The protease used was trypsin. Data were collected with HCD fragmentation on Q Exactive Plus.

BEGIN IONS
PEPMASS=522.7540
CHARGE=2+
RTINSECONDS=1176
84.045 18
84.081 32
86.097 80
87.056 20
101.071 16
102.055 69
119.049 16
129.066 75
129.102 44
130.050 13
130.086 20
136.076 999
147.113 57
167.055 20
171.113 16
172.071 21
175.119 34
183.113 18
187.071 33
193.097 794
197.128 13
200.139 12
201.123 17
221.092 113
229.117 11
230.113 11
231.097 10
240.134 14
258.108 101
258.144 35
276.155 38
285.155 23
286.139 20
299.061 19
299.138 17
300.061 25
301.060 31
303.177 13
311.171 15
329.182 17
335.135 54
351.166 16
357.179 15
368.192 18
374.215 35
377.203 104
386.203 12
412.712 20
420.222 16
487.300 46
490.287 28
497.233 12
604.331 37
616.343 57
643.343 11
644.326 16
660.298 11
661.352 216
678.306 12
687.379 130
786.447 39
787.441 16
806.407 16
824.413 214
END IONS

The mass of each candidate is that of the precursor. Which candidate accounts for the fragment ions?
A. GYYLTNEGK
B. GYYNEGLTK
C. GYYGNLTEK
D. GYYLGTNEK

Option C.

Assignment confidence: 0.99
Interpreted peaks: 147.11 [y(1) +K] | 276.16 [y(2) +E] | 377.20 [y(3) +T] | 490.29 [y(4) +L] | 604.33 [y(5) +N] | 661.35 [y(6) +G] | 824.41 [y(7) +Y] | 412.71 [y(7)++] | 221.09 [b(2) +GY] | 129.10 [y(1)-H2O] | 130.09 [y(1)-NH3] | 258.14 [y(2)-H2O] | 643.34 [y(6)-H2O] | 644.33 [y(6)-NH3] | 806.41 [y(7)-H2O] | 193.10 [a(2)] | 172.07 [internal GN] | 231.10 [internal TE] | 285.16 [internal GNL] | 311.17 [internal NLT-H2O] | 329.18 [internal NLT] | 335.14 [internal YGN] | 386.20 [internal GNLT] | 84.05 [immonium E-H2O] | 84.08 [immonium K-NH3] | 86.10 [immonium L/I] | 87.06 [immonium N] | 102.06 [immonium E] | 136.08 [immonium Y]